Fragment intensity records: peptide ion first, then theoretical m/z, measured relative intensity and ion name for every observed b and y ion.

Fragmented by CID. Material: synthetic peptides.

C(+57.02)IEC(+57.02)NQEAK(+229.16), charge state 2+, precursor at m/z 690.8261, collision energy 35
274.122 16 b2
376.276 100 y1
403.165 28 b3
447.313 98 y2
489.747 4 y6²⁺
554.269 28 y7²⁺
563.195 18 b4
576.355 82 y3
610.811 11 y8²⁺
704.414 30 y4
805.297 13 b6
818.457 28 y5
934.339 22 b7
978.488 45 y6
1005.376 18 b8
1107.530 45 y7

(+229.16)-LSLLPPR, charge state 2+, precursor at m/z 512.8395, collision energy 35
175.119 8 y1
272.172 2 y2
343.254 18 b1
369.224 20 y3
430.286 14 b2
482.309 14 y4
543.370 37 b3
595.393 11 y5
656.454 100 b4
682.425 48 y6
753.507 6 b5
850.560 3 b6

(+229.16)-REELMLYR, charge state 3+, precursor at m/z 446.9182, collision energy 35
169.595 1 y2²⁺
175.119 20 y1
193.639 10 b1²⁺
226.137 2 y3²⁺
258.161 16 b2²⁺
291.657 2 y4²⁺
322.682 76 b3²⁺
338.182 22 y2
379.224 16 b4²⁺
386.271 2 b1
451.266 18 y3
501.286 94 b6²⁺
515.314 1 b2
582.307 100 y4
644.357 1 b3
695.391 33 y5
757.441 3 b4
824.433 7 y6
888.481 6 b5
953.476 3 y7
1001.565 7 b6

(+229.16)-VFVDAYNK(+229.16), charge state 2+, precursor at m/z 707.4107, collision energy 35
329.239 29 b1
376.276 13 y1
476.307 29 b2
490.319 16 y2
575.375 21 b3
653.382 23 y3
690.402 100 b4
724.419 91 y4
761.440 16 b5
839.446 39 y5
924.503 12 b6
938.514 24 y6
1038.546 8 b7
1085.583 52 y7

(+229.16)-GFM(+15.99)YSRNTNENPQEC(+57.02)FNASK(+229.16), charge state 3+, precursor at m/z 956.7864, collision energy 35
463.308 67 y2
534.345 33 y3
648.388 67 y4
655.324 67 y9²⁺
723.338 67 b10²⁺
780.359 33 b11²⁺
795.456 67 y5
892.915 33 b13²⁺
1037.451 33 b15²⁺
1084.529 67 y7
1144.532 33 y17²⁺
1168.007 33 b17²⁺
1309.641 100 y9
1316.625 33 b9
1423.684 67 y10

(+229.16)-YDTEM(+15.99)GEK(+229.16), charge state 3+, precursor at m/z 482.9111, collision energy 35
355.191 100 y4²⁺
376.276 65 y1
393.234 2 b1
419.713 8 y5²⁺
470.236 8 y6²⁺
505.318 20 y2
508.260 11 b2
527.750 48 y7²⁺
562.340 74 y3
609.308 6 b3
709.375 9 y4
738.351 28 b4

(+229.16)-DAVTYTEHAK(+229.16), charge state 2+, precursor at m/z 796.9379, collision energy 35
345.197 34 b1
376.276 42 y1
407.735 1 y5²⁺
416.234 33 b2
447.313 32 y2
489.266 3 y6²⁺
515.303 44 b3
539.790 4 y7²⁺
573.785 5 b8²⁺
584.372 59 y3
589.324 2 y8²⁺
609.304 9 b9²⁺
616.350 20 b4
624.843 16 y9²⁺
713.414 19 y4
779.414 100 b5
814.462 34 y5
880.461 16 b6
977.525 26 y6
1009.504 46 b7
1078.573 67 y7
1146.563 23 b8
1177.641 17 y8
1217.600 25 b9
1248.679 24 y9

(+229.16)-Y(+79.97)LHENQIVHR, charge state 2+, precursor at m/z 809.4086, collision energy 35
312.178 32 y2
383.720 3 y6²⁺
411.246 29 y3
448.241 1 y7²⁺
473.200 67 b1
483.718 3 b5²⁺
516.770 3 y8²⁺
524.330 26 y4
547.747 8 b6²⁺
573.312 5 y9²⁺
586.284 23 b2
604.289 11 b7²⁺
652.389 33 y5
653.823 15 b8²⁺
722.353 31 b9²⁺
723.343 73 b3
766.432 100 y6
852.385 62 b4
895.474 40 y7
966.428 16 b5
1032.533 56 y8
1094.487 24 b6
1145.617 43 y9
1207.571 32 b7
1306.639 67 b8
1443.698 49 b9

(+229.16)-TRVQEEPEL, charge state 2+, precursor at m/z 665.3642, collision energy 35
358.197 24 y3
487.240 100 y4
535.296 20 b7²⁺
586.387 33 b3
599.817 68 b8²⁺
714.446 5 b4
843.409 13 y7
972.531 44 b6
999.511 2 y8
1198.627 2 b8

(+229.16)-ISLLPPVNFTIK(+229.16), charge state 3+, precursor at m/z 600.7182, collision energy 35
245.184 2 y2²⁺
295.707 2 y3²⁺
369.242 2 y4²⁺
376.276 59 y1
430.286 1 b2
475.797 7 y6²⁺
489.360 31 y2
524.324 2 y7²⁺
543.370 7 b3
572.850 43 y8²⁺
590.407 27 y3
656.454 100 b4
729.450 1 y11²⁺
737.476 5 y4
851.519 4 y5
949.628 10 b7
950.587 4 y6
1063.671 4 b8